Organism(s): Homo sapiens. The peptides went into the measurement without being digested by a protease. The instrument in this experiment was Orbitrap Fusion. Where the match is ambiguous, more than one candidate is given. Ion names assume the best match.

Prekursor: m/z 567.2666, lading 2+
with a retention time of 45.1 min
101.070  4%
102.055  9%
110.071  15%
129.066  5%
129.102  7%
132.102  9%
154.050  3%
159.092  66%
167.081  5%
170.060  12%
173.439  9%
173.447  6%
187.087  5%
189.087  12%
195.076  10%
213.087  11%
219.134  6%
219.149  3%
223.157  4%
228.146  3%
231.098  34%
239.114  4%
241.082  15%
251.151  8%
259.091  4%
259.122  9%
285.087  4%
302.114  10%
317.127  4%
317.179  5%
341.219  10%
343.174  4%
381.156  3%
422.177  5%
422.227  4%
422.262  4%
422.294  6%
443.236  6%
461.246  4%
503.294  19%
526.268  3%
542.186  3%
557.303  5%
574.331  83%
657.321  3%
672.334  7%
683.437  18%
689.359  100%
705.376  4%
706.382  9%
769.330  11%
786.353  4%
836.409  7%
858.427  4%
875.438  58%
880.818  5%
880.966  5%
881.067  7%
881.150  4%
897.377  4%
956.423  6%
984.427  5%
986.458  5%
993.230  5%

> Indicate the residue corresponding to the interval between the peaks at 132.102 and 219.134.
The residue mass of serine (S) is 87.032, which matches the gap of 87.032.

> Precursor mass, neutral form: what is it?
1132.519 Da, the result of (m/z minus 1.00728) times 2.

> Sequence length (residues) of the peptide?
Residue count: 9.

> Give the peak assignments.
132.102 -> y1 +I, 219.134 -> y2 +S, 503.294 -> y4 +RQ, 574.331 -> y5 +A, 689.359 -> y6 +D, 875.438 -> y7 +W, 259.091 -> b2 +EE, 557.303 -> y5-NH3, 672.334 -> y6-NH3, 241.082 -> b2-H2O, 542.186 -> b4-H2O, 769.330 -> b6-H2O, 984.427 -> b8-H2O, 102.055 -> a1, 231.098 -> a2, 228.146 -> int(AR), 302.114 -> int(WD), 343.174 -> int(DAR), 443.236 -> int(ARQS), 101.070 -> Q immonium, 159.092 -> W immonium

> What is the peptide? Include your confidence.
1. EEWDARQSI - 99%

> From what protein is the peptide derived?
ADP-ribosylation factor-like protein 6-interacting protein 4 (ARL6IP4, Q66PJ3), residues 175 to 183.